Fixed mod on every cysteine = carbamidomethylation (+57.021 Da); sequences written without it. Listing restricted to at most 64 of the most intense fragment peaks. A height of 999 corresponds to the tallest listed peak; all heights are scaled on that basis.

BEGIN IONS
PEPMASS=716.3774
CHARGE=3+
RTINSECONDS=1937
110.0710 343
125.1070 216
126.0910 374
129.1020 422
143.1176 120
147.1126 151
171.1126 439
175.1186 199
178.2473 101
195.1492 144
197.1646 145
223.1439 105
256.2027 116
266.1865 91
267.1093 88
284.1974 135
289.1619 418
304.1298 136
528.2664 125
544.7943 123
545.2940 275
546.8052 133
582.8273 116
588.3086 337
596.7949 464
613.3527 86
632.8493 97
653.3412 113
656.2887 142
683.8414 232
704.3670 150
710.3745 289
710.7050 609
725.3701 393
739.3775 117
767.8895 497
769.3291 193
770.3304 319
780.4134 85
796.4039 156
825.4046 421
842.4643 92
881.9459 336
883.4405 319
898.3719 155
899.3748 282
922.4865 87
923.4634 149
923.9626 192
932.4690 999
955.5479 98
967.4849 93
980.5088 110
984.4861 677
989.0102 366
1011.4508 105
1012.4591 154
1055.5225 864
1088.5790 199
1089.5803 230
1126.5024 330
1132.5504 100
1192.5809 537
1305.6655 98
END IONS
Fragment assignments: y_18++ = 932.4690, y_10 = 1055.5225, y_9 = 984.4861, precursor-NH3+++ = 710.7050, y_11 = 1192.5809, y_15++ = 767.8895, y_11++ = 596.7949, b_1 = 171.1126, y_16++ = 825.4046, y_2 = 289.1619, y_6 = 725.3701, y_19++ = 989.0102, immonium H = 110.0710, y_5 = 588.3086, y_17++ = 881.9459, y_8 = 883.4405, precursor-H2O+++ = 710.3745, y_1 = 175.1186, y_18-NH3++ = 923.9626, y_7 = 796.4039, y_18-H2O++ = 923.4634, b_2 = 284.1974, b_10++ = 546.8052, y_10++ = 528.2664, a_1 = 143.1176, y_14++ = 739.3775, a_2 = 256.2027, y_12++ = 653.3412, b_9 = 955.5479, y_12 = 1305.6655, b_12++ = 632.8493, b_8 = 842.4643, b_2-H2O = 266.1865, b_5 = 613.3527, b_15++ = 780.4134
Proposed sequence: [Acetyl]-KLTLDGATIHATSAHGLENR
Probability: 90%
Mods: acetylation on the N-terminus; Elemental formula: C91H151N29O31; Share of listed intensity explained: 67%; Bonds covered: 16 of 19; Residues whose order the peaks leave open: A7-T8, G16-E18

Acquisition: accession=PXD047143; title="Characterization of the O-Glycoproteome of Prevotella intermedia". Origin (species): Prevotella intermedia ATCC 25611 = DSM 20706. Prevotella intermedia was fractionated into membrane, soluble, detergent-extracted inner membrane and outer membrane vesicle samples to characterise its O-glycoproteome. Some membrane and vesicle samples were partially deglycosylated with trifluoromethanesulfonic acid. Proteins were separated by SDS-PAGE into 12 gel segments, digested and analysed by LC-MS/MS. Experimental condition: strain: ATCC 25611. Peptides were produced with trypsin as the protease. The peptides were measured on Orbitrap Fusion Lumos.